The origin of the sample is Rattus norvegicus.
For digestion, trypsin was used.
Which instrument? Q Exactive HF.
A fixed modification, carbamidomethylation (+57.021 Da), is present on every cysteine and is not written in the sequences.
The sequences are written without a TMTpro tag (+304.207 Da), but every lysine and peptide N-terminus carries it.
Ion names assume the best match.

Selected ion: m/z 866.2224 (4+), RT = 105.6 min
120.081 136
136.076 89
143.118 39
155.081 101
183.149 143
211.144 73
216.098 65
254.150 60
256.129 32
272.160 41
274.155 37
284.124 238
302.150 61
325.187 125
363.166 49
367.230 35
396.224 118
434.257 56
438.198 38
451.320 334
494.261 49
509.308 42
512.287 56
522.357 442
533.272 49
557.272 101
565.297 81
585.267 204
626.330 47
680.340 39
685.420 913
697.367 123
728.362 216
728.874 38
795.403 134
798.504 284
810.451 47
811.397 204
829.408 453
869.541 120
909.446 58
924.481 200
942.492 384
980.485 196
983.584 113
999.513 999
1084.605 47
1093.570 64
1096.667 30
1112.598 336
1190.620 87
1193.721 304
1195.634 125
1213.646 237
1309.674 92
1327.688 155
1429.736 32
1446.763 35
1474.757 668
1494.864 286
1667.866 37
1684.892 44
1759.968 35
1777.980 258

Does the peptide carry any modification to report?
No, nothing to report.

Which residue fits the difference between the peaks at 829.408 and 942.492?
The gap comes to 113.084. The residue that fits is leucine or isoleucine (L/I), residue mass 113.084.

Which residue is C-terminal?
Lysine, symbol K.

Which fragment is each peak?
y1 +K	451.320
y2 +A	522.357
y3 +Y	685.420
y4 +I	798.504
y5 +A	869.541
y6 +N	983.584
y7 +L	1096.667
y8 +P	1193.721
y11 +PGF	1494.864
y14 +PGE	1777.980
b1 +E	434.257
b2 +M	565.297
b3 +Y	728.362
b4 +T	829.408
b5 +L	942.492
b6 +G	999.513
b7 +I	1112.598
b8 +T	1213.646
b9 +N	1327.688
b10 +F	1474.757
b12 +PI	1684.892
y14-H2O	1759.968
b4-H2O	811.397
b5-H2O	924.481
b8-H2O	1195.634
b9-H2O	1309.674
b12-NH3	1667.866
a7	1084.605
a10	1446.763
PG internal	155.081
PI-CO internal	183.149
PI internal	211.144
TN internal	216.098
TLG-H2O internal	254.150
TLG internal	272.160
PGE internal	284.124
PGF internal	302.150
PLN internal	325.187
TNF internal	363.166
PLNA internal	396.224
PGEPG internal	438.198
PIPGE internal	494.261
PLNAI internal	509.308
PGFPL internal	512.287
PGEPGF internal	585.267
PGFPLN internal	626.330
F immonium	120.081
Y immonium	136.076

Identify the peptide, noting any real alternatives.
- EMYTLGITNFPIPGEPGFPLNAIYAK | confident, 99%

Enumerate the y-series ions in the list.
y1, y2, y3, y4, y5, y6, y7, y8, y11 and y14.

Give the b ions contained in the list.
b1, b2, b3, b4, b5, b6, b7, b8, b9, b10 and b12.

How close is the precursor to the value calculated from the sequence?
Using the theoretical m/z of 866.2223, one obtains an error of +0.1 ppm.

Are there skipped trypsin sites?
None were missed.